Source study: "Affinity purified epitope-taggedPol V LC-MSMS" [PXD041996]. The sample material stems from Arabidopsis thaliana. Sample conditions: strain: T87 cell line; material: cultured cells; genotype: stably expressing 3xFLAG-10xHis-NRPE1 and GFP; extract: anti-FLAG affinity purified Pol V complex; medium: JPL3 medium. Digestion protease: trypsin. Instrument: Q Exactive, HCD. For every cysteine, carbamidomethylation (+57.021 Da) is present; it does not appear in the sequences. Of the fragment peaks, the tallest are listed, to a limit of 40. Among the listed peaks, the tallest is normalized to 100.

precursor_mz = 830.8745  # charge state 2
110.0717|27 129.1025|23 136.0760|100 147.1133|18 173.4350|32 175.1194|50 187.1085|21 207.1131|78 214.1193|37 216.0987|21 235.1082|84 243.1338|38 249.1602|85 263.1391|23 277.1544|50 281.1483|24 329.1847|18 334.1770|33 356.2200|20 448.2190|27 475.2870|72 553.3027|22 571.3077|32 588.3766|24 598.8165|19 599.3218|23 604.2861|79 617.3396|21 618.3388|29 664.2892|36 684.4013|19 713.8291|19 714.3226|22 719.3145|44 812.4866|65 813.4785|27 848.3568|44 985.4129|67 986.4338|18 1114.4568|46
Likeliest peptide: AYVNVEHEDGGWER [0.99]
Modifications: none
Calculated monoisotopic mass: 1659.7277 Da
Precursor mass error: +4.0 ppm
Intensity explained: 52%
Backbone bonds with an ion: 9 of 13
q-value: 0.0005
Measured neutral mass: 1659.734 Da
Residues the ladder does not order: A1-Y2, G10-E13
Peak annotations: Y immonium 136.0760, b(2) 235.1082, y(5) 604.2861, a(2) 207.1131, y(8) 985.4129, y(1) 175.1194, y(9) 1114.4568, y(7) 848.3568, y(6) 719.3145, int VN 214.1193, y(11)++ 664.2892, b(3) 334.1770, H immonium 110.0717, b(4) 448.2190, int YV 263.1391, y(12)++ 713.8291